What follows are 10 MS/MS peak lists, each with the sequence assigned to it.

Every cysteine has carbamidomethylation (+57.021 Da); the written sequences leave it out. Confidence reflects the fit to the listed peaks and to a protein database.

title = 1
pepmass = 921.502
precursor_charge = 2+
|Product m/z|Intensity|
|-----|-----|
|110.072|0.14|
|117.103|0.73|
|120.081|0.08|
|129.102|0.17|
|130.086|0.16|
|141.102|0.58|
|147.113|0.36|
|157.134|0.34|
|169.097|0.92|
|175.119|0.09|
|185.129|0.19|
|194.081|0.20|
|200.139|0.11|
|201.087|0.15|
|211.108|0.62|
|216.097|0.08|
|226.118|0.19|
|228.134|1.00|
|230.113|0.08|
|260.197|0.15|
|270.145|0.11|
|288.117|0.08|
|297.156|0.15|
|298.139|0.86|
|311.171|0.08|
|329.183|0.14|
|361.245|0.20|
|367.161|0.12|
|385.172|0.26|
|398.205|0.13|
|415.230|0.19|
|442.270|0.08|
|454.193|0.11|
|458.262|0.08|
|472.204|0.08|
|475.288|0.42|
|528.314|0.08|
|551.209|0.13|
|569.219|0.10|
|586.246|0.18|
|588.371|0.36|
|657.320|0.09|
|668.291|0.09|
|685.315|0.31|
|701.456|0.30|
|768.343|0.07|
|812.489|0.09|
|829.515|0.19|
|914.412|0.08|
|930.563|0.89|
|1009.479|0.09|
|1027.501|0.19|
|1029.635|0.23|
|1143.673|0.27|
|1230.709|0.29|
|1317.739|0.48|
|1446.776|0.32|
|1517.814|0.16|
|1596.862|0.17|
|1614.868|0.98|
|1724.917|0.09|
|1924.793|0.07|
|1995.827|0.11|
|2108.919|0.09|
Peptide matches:
* VQPAESSNVTQLLNTIK: high, 99%
Modifications: none
Bonds covered: 15 of 16
Assigned peaks:
y1-H2O 129.102
y1-NH3 130.086
int. PA-CO 141.102
y1 147.113
int. PA 169.097
a2 200.139
int. AE 201.087
b2-NH3 211.108
int. NT 216.097
int. QP 226.118
b2 228.134
int. TQ 230.113
y2 260.197
int. AES 288.117
int. QPA 297.156
int. PAE 298.139
int. VTQ-H2O 311.171
int. VTQ 329.183
y3 361.245
int. PAES 385.172
y4-NH3 458.262
int. PAESS 472.204
y4 475.288
int. PAESSN 586.246
y5 588.371
y6 701.456
y7-NH3 812.489
y7 829.515
y8 930.563
y9 1029.635
y10 1143.673
y11 1230.709
y12 1317.739
y13 1446.776
y14 1517.814
y15-H2O 1596.862
y15 1614.868
y16-H2O 1724.917

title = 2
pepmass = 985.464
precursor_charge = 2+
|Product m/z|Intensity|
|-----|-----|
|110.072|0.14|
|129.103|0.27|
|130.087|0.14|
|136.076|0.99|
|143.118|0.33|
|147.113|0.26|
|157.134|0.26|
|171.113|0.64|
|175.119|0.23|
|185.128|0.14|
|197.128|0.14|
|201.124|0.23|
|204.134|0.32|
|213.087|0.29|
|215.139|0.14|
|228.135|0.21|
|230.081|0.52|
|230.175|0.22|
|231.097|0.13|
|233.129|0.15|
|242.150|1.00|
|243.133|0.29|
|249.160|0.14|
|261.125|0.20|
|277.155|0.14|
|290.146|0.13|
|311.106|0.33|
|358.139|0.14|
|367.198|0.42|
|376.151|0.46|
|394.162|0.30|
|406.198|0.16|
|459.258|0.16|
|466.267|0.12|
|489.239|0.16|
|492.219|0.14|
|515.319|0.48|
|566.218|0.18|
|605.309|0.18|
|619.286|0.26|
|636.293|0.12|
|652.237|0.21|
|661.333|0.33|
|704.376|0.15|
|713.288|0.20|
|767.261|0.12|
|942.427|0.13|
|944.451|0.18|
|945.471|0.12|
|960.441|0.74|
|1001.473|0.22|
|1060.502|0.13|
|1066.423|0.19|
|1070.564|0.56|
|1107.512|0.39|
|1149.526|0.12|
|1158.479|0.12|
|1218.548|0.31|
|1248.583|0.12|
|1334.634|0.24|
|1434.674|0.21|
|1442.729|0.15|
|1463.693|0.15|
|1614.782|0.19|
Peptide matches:
* ETYLEVQFPSDHEFTK: high, 99%
Modifications: none
Bonds covered: 8 of 15
Assigned peaks:
H immonium 110.072
y1-H2O 129.103
y1-NH3 130.087
Y immonium 136.076
y1 147.113
b2-H2O 213.087
b2 231.097
b3-H2O 376.151
b3 394.162
int. YLE 406.198
b4-H2O 489.239
int. PSDHE 566.218
b5 636.293
y5 661.333
int. PSDHEF 713.288
y8-H2O 942.427
y8 960.441
y9 1107.512
y10-NH3 1218.548
y11 1334.634
y12 1463.693

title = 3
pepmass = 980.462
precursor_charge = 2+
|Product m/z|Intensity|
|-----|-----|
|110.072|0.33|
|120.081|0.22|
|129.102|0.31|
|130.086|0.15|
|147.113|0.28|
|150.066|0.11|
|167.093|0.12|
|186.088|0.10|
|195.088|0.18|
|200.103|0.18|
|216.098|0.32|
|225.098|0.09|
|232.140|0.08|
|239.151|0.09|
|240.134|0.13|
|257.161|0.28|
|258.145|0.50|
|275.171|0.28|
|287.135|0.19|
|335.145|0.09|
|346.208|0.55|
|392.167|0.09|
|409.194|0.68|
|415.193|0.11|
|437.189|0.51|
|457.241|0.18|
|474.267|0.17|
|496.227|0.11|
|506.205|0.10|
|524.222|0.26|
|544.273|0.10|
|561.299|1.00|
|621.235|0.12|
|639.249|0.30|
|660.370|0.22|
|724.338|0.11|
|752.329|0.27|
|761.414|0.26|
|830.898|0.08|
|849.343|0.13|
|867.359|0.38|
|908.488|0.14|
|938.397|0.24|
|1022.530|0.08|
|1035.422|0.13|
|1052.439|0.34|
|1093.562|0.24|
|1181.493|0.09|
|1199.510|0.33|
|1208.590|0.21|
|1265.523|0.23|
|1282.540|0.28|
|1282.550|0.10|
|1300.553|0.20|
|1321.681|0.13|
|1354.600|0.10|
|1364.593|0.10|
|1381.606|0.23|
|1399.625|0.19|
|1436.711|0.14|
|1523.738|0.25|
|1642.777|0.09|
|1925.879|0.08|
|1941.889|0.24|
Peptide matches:
* GGQGHSDLDANFTVSQAQK: high, 99%
Modifications: none
Bonds covered: 15 of 18
Assigned peaks:
H immonium 110.072
F immonium 120.081
y1-H2O 129.102
y1-NH3 130.086
y1 147.113
int. GH-CO 167.093
int. GQ 186.088
int. GH 195.088
int. QA 200.103
int. SQ 216.098
b3-H2O 225.098
y2-H2O 257.161
y2-NH3 258.145
y2 275.171
int. SQA 287.135
y3 346.208
a5 409.194
int. SQAQ 415.193
b5 437.189
y4-NH3 457.241
y4 474.267
a6 496.227
b6 524.222
y5-NH3 544.273
y5 561.299
b7-H2O 621.235
b7 639.249
y6 660.370
a8 724.338
b8 752.329
y7 761.414
y15^2 830.898
b9-H2O 849.343
b9 867.359
y8 908.488
b10 938.397
y9 1022.530
b11-NH3 1035.422
b11 1052.439
y10 1093.562
b12-H2O 1181.493
b12 1199.510
y11 1208.590
b13-H2O 1282.540
b13 1300.553
y12 1321.681
b14-H2O 1381.606
b14 1399.625
y13 1436.711
y14 1523.738
y15-H2O 1642.777

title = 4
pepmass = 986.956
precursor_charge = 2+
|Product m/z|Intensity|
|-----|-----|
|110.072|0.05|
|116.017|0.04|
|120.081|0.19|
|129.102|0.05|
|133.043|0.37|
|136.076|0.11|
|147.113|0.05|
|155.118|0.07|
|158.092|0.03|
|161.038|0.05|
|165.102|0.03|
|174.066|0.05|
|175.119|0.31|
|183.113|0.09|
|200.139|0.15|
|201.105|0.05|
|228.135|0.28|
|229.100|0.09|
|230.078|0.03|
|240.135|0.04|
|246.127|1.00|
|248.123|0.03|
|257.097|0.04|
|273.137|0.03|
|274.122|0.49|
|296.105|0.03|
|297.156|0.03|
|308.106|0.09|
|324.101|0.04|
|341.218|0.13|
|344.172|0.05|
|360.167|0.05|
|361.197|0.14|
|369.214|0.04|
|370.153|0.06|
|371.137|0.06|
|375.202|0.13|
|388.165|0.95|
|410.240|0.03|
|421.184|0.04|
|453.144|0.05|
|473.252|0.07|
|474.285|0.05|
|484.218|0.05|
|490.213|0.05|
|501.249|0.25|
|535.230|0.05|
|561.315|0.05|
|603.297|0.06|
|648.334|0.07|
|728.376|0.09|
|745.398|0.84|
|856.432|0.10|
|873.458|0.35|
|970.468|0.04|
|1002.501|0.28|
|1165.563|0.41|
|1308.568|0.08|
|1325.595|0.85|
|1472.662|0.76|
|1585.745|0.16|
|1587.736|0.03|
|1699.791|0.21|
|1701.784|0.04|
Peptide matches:
* CINLFCYEQPSSLWR: high, 99%
Modifications: only the fixed ones
Bonds covered: 12 of 14
Source protein: Elongator complex protein 5 (LOC118274715, A0A9R0DCN7)
Assigned peaks:
F immonium 120.081
a1 133.043
Y immonium 136.076
y1-NH3 158.092
y1 175.119
int. IN-CO 200.139
int. IN 228.135
a2 246.127
b2 274.122
int. CY-CO 296.105
int. FC 308.106
int. CY 324.101
int. INL 341.218
y2-NH3 344.172
a3 360.167
y2 361.197
b3-H2O 370.153
b3-NH3 371.137
int. NLF 375.202
b3 388.165
int. CYE 453.144
a4 473.252
y3 474.285
b4-NH3 484.218
b4 501.249
int. NLFC 535.230
y4 561.315
y6-NH3 728.376
y6 745.398
y7-NH3 856.432
y7 873.458
y8 1002.501
y9 1165.563
y10-NH3 1308.568
y10 1325.595
y11 1472.662
y12 1585.745
y13 1699.791

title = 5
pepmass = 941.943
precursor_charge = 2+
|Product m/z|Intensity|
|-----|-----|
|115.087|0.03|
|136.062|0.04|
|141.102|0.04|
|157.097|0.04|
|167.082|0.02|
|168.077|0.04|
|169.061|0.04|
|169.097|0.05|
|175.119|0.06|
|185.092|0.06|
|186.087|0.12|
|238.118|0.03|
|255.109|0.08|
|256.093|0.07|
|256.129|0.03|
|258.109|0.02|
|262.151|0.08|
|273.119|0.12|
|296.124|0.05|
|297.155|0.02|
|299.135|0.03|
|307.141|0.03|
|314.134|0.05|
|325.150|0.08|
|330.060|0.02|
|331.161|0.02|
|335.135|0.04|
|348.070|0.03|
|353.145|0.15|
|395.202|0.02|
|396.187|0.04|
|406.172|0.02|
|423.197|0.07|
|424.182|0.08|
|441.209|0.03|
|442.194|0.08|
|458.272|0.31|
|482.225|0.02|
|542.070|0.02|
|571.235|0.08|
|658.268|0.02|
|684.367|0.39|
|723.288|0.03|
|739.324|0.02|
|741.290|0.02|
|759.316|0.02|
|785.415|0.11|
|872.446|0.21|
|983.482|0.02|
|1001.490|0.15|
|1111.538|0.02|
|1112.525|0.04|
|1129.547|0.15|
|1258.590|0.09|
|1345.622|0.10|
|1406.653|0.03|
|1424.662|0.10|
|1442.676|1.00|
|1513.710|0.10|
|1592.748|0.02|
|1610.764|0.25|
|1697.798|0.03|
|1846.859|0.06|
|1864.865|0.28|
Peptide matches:
* QGSPAPSEQESTPEPVSR: high, 99%
Modifications: none
Bonds covered: 14 of 17
Assigned peaks:
int. PA-CO 141.102
int. SP-CO 157.097
int. SP-H2O 167.082
b2-H2O 168.077
b2-NH3 169.061
int. PA 169.097
y1 175.119
int. SP 185.092
b2 186.087
int. SPA-H2O 238.118
b3-H2O 255.109
b3-NH3 256.093
int. SPA 256.129
int. EQ 258.109
y2 262.151
b3 273.119
int. PSE-H2O 296.124
int. PSE 314.134
b4-NH3 353.145
b5-H2O 423.197
b5-NH3 424.182
b5 441.209
int. PSEQ 442.194
y4 458.272
int. PAPSE 482.225
int. PSEQE 571.235
int. PSEQES 658.268
y6 684.367
y7 785.415
y8 872.446
y9-H2O 983.482
y9 1001.490
y10-H2O 1111.538
y10-NH3 1112.525
y10 1129.547
y11 1258.590
y12 1345.622
y13-H2O 1424.662
y13 1442.676
y14 1513.710
y15-H2O 1592.748
y15 1610.764
y16 1697.798

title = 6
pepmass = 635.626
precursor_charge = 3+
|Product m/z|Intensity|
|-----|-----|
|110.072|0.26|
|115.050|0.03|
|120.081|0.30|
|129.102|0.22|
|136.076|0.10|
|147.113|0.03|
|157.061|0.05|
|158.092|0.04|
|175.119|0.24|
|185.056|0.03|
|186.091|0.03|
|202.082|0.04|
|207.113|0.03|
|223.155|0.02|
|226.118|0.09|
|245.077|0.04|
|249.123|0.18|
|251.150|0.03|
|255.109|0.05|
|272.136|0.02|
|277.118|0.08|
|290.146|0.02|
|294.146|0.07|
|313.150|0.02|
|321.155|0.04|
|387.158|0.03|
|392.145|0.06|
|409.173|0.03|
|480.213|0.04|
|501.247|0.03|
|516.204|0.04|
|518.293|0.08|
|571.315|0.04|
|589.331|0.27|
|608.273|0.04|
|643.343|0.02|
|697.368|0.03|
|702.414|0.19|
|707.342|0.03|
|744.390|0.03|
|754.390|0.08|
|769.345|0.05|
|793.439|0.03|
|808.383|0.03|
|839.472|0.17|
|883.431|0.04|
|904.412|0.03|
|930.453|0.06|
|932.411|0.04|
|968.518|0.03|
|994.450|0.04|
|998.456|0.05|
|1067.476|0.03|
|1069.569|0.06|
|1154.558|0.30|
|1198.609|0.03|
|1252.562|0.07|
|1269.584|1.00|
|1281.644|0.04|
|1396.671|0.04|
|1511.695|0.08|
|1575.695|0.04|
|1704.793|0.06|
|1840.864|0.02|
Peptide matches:
* SNKDDM[Oxidation]ETEHLATLER: high, 99%
Modifications: oxidation on M6
Bonds covered: 10 of 15
Assigned peaks:
H immonium 110.072
y1-NH3 158.092
y1 175.119
b2-NH3 185.056
b2 202.082
b3-NH3 313.150
y4 518.293
y5-H2O 571.315
y5 589.331
y6 702.414
y7 839.472
y8 968.518
y9 1069.569
y10 1198.609
y11-CH4SO 1281.644
y12-CH4SO 1396.671
y13-CH4SO 1511.695
y13 1575.695

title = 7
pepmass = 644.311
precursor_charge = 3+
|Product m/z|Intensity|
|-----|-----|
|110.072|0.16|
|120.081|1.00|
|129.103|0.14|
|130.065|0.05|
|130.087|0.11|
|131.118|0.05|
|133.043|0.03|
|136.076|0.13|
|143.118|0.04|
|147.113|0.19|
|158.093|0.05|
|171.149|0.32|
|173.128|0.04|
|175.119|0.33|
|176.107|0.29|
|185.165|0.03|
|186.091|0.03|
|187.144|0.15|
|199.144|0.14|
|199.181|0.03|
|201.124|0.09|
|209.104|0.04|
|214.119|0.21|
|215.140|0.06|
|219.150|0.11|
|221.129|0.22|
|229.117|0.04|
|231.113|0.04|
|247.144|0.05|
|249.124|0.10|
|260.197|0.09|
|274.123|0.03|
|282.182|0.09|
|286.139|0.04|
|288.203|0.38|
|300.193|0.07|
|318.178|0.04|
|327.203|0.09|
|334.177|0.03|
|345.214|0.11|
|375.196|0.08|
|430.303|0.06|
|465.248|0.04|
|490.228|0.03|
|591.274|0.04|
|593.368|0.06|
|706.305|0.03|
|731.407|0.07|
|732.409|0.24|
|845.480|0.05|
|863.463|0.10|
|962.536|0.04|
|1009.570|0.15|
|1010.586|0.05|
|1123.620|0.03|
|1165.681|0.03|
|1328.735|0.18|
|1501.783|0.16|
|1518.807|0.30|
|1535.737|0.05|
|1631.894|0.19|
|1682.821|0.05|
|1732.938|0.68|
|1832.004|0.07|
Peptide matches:
* FTFCDHCGSLLYGLIK: high, 99%
Modifications: only the fixed ones
Bonds covered: 8 of 15
Assigned peaks:
H immonium 110.072
F immonium 120.081
y1-H2O 129.103
y1-NH3 130.087
C(cam) immonium 133.043
Y immonium 136.076
y1 147.113
y3^2 187.144
a2 221.129
b2-H2O 231.113
b2 249.124
y2 260.197
int. LYG 334.177
y6-NH3^2 345.214
y4 430.303
y5 593.368
y10 1123.620
y13 1535.737

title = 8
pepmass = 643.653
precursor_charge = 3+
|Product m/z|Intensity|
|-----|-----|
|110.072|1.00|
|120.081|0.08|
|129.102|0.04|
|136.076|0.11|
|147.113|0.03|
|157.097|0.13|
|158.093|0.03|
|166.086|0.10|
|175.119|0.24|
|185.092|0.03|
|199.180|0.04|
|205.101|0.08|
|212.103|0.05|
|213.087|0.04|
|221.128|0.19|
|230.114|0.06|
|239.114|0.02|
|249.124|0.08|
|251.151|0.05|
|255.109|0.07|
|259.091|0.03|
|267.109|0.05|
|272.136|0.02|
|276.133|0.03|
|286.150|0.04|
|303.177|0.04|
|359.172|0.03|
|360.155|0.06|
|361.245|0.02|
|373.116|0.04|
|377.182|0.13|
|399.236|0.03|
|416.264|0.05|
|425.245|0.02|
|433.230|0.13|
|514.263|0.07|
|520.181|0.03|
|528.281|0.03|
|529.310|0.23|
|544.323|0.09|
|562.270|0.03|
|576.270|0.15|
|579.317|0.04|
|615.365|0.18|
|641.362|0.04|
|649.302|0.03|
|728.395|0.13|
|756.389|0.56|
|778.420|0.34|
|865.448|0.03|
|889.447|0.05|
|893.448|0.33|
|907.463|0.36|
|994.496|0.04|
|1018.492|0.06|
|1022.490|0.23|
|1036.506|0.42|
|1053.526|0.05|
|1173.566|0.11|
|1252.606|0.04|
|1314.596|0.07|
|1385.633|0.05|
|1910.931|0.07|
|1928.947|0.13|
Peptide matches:
* DRIEELHEEYAQLQR: high, 99%
Modifications: none
Bonds covered: 11 of 14
Assigned peaks:
H immonium 110.072
Y immonium 136.076
y1-NH3 158.093
y1 175.119
int. HE-CO 239.114
b4-NH3^2 249.124
int. LH 251.151
b2-NH3 255.109
int. EE 259.091
int. HE 267.109
b2 272.136
y2-NH3 286.150
y2 303.177
y3-NH3 399.236
y3 416.264
b4 514.263
int. RIEE 528.281
y4 544.323
b9^2 576.270
a6 728.395
b6 756.389
y6 778.420
a7 865.448
y7-H2O 889.447
b7 893.448
y7 907.463
a8 994.496
y8-H2O 1018.492
b8 1022.490
y8 1036.506
y9 1173.566
b10 1314.596
b11 1385.633
parent 1928.947

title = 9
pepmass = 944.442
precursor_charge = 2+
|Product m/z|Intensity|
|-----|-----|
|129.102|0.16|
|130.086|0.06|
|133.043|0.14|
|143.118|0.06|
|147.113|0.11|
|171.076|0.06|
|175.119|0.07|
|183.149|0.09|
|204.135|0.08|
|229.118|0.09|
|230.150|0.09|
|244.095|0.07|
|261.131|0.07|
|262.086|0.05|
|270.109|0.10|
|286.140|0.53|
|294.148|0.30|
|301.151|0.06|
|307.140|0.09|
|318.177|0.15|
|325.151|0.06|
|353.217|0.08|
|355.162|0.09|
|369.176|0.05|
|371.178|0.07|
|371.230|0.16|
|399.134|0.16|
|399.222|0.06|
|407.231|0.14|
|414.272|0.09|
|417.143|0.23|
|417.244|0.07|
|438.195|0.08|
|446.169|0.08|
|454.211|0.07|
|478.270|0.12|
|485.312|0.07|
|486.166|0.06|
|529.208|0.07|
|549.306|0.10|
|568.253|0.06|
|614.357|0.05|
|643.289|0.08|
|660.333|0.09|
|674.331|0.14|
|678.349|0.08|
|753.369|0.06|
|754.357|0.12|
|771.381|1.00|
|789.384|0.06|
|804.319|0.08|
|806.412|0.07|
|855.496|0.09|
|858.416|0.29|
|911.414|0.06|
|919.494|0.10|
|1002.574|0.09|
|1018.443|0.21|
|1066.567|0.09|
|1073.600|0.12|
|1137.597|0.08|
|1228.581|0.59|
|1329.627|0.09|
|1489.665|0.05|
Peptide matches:
* IDGLCTPICSPPCVNGK: high, 99%
Modifications: only the fixed ones
Bonds covered: 13 of 16
Assigned peaks:
y1-H2O 129.102
y1-NH3 130.086
C(cam) immonium 133.043
y1 147.113
y2 204.135
b2 229.118
int. CT 262.086
b3 286.140
y3-NH3 301.151
y3 318.177
a4 371.230
b4 399.222
y4 417.244
int. DGLC 446.169
int. PPCV 454.211
int. PPCVN 568.253
y6 674.331
y7-NH3 754.357
y7 771.381
y8 858.416
y9 1018.443
y11 1228.581
y12 1329.627
y13 1489.665

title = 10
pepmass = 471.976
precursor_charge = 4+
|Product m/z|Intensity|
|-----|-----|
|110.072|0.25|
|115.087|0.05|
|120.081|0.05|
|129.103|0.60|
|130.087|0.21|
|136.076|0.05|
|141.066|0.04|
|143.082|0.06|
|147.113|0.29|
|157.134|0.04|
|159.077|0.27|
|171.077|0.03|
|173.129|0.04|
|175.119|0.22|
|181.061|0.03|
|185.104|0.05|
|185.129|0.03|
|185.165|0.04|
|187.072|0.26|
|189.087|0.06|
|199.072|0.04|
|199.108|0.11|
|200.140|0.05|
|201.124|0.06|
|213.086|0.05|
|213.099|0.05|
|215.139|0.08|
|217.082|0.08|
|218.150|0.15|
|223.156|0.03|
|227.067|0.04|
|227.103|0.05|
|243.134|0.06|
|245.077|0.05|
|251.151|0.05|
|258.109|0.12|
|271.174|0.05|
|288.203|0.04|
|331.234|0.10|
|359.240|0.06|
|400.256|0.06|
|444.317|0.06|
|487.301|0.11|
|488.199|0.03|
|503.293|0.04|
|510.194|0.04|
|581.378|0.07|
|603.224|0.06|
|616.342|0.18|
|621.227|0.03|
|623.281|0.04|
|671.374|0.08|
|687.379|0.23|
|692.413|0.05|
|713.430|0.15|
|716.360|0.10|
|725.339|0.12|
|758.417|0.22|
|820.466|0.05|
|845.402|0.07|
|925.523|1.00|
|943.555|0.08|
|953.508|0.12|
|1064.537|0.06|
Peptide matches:
* IKEDDDSEDEQHILAK: fairly high, 90%
Modifications: none
Bonds covered: 6 of 15
Assigned peaks:
H immonium 110.072
y1-H2O 129.103
y1-NH3 130.087
y1 147.113
y2-H2O 200.140
y2-NH3 201.124
y2 218.150
y3 331.234
y4 444.317
int. KEDD 488.199
int. DEQH 510.194
y5 581.378
y6-NH3 692.413
y7-H2O 820.466
y8 953.508
y9-H2O 1064.537

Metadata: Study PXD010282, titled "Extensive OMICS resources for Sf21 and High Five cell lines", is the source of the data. Species in the dataset: Spodoptera frugiperda and Trichoplusia ni. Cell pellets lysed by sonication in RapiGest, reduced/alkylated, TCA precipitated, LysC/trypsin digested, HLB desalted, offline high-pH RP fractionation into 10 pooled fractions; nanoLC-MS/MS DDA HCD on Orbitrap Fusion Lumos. Cleaved with trypsin. Note that fragments of known charge are reported as if singly charged.